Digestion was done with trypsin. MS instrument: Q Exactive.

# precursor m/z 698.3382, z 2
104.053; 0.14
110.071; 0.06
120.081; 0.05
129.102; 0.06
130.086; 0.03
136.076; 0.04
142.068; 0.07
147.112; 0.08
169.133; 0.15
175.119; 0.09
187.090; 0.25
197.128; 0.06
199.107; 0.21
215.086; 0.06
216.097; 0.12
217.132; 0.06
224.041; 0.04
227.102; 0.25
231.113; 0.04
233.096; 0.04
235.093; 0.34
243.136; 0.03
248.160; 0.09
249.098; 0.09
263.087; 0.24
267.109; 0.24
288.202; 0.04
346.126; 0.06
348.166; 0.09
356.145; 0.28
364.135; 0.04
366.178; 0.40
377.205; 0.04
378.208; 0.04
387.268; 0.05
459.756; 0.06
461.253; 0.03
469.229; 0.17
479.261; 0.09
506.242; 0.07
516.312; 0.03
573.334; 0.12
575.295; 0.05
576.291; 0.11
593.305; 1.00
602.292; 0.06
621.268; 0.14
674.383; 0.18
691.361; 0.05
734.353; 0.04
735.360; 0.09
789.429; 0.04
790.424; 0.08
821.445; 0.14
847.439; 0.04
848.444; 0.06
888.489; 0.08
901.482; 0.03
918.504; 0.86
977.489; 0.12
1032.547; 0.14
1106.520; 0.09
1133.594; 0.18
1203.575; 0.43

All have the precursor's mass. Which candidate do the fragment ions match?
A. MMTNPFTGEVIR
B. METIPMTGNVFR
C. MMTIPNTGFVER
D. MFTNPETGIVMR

A, which is MMTNPFTGEVIR.

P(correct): 99%
Marked peaks:
104.05	imm. M
120.08	imm. F
175.12	y1+
235.09	a2+
263.09	b2+
288.20	y2+
346.13	b3-H2O+
364.14	b3+
387.27	y3+
459.76	y8++
516.31	y4+
573.33	y5+
674.38	y6+
821.45	y7+
901.48	y8-NH3+
918.50	y8+
1032.55	y9+
1133.59	y10+